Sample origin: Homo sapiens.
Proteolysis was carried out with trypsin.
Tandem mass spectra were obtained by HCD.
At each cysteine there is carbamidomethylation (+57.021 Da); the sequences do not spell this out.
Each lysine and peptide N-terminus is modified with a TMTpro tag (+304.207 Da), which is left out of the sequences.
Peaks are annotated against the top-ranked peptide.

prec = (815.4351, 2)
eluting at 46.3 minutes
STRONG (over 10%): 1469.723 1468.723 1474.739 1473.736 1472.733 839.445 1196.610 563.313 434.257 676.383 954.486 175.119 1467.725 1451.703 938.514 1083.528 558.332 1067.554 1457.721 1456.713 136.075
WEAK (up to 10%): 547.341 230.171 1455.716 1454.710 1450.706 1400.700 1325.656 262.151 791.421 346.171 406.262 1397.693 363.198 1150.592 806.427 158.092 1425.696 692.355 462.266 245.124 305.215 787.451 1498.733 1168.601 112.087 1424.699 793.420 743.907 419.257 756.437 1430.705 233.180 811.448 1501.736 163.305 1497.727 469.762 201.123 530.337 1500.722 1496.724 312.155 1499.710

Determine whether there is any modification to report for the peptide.
No reportable modification.

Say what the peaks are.
mz,ion
175.12,y1
262.15,y2
363.20,y3
462.27,y4
563.31,y5
692.36,y6
791.42,y7
954.49,y8
1083.53,y9
1196.61,y10
434.26,b1
547.34,b2
676.38,b3
839.45,b4
938.51,b5
1067.55,b6
1168.60,b7
158.09,y1-NH3
245.12,y2-NH3
346.17,y3-NH3
1150.59,b7-H2O
406.26,a1
811.45,a4
806.43,parent-H2O++
112.09,imm. R-NH3
136.08,imm. Y
305.22,cleaved tag

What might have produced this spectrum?
EIEYVETVTSR (0.99)

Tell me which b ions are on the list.
b1, b2, b3, b4, b5, b6 and b7.